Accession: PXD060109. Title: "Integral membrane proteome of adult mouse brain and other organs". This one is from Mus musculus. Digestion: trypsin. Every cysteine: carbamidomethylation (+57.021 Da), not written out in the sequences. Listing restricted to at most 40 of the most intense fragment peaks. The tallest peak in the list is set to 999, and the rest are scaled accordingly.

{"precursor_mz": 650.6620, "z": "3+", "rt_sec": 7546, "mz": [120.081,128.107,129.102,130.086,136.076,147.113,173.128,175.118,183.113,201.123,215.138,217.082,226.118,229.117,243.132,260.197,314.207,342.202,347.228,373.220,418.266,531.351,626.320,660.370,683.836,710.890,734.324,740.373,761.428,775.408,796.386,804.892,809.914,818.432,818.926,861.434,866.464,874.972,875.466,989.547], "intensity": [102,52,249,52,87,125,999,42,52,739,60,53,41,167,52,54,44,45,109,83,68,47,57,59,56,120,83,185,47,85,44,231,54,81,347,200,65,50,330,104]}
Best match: DLLEIDRFTICGNRID - 90%
Elemental formula: C83H136N24O28S; Calculated monoisotopic mass: 1948.9677 Da; Error: -1.8 ppm; Explained intensity: 35%; Bonds covered: 6 of 15; Protein match: Transmembrane anterior posterior transformation protein 1 (Tapt1, Q4VBD2); Location: 549-564; Protein's organism: Mus musculus; Measured neutral mass: 1948.964 Da
What each peak is: F immonium at 120.081, a(2) at 201.123, b(2) at 229.117, a(3) at 314.207, b(3) at 342.202, y(10)²⁺ at 626.320, y(11)²⁺ at 683.836, y(6) at 734.324, y(12)²⁺ at 740.373, y(13)-NH3²⁺ at 796.386, y(13)²⁺ at 804.892, y(14)²⁺ at 861.434
Probable co-eluting peptide: SIISETSNKIDTEIASLK (3+, m/z 650.35): y(1) at 147.113, y(2) at 260.197, y(3) at 347.228, y(4) at 418.266, y(5) at 531.351, y(9) at 989.547